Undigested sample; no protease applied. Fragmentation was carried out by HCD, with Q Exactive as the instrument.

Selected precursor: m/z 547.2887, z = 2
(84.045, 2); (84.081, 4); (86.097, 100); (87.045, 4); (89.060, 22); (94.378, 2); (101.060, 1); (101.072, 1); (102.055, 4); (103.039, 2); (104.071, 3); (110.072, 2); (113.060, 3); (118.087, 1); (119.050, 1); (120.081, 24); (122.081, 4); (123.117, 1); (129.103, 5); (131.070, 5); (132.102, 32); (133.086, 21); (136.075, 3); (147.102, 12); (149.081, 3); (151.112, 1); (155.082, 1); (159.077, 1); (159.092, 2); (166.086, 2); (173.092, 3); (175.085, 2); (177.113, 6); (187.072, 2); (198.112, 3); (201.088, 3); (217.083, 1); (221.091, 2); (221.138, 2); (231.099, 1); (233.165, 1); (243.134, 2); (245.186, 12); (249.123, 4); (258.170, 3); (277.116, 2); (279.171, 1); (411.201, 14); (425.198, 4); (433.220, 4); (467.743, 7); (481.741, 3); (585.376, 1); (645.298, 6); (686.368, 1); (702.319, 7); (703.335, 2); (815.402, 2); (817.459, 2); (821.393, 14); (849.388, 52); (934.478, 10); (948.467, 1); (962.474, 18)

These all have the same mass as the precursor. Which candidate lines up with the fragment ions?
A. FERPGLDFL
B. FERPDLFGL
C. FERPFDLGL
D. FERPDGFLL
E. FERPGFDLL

D, that is, FERPDGFLL. How many b and y ions does each candidate match? 8 for A, 7 for B, 6 for C, 11 for D and 9 for E.

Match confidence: 99%
Ions assigned:
imm E-H2O: 84.045
imm L/I: 86.097
imm E: 102.055
imm F: 120.081
y1: 132.102
y2: 245.186
a2: 249.123
b2: 277.116
b7++: 425.198
b3: 433.220
b8++: 481.741
b5: 645.298
b6: 702.319
y7: 817.459
a7: 821.393
b7: 849.388
a8: 934.478
b8: 962.474